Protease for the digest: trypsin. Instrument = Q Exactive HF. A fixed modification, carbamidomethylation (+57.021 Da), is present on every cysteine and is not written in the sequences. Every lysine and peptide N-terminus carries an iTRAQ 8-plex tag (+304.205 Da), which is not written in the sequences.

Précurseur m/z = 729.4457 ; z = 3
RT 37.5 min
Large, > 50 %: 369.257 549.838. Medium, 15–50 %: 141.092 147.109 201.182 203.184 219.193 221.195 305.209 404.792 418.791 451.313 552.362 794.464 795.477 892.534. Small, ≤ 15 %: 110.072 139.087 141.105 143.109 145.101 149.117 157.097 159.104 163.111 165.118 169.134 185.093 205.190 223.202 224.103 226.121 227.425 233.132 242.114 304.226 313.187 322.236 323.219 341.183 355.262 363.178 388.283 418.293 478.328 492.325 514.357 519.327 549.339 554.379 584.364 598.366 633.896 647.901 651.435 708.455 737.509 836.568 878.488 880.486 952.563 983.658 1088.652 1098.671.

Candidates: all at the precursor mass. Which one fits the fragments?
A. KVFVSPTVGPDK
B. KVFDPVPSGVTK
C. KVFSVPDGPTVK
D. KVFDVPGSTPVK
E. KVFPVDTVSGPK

Answer: B

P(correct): 99%
Interpreted peaks: 549.838 -> b4^2, 369.257 -> b1^2, 892.534 -> y6, 418.791 -> b2^2, 552.362 -> y2, 451.313 -> y1, 305.209 -> tag ion, 795.477 -> y5, 1098.671 -> b4, 737.509 -> b1, 492.325 -> b3^2, 242.114 -> int(PSG), 157.097 -> int(GV), 598.366 -> b5^2, 224.103 -> int(PSG-H2O), 185.093 -> int(PS), 341.183 -> int(VPSG), 708.455 -> y4, 647.901 -> b6^2, 836.568 -> b2, 1088.652 -> y8, 651.435 -> y3, 983.658 -> b3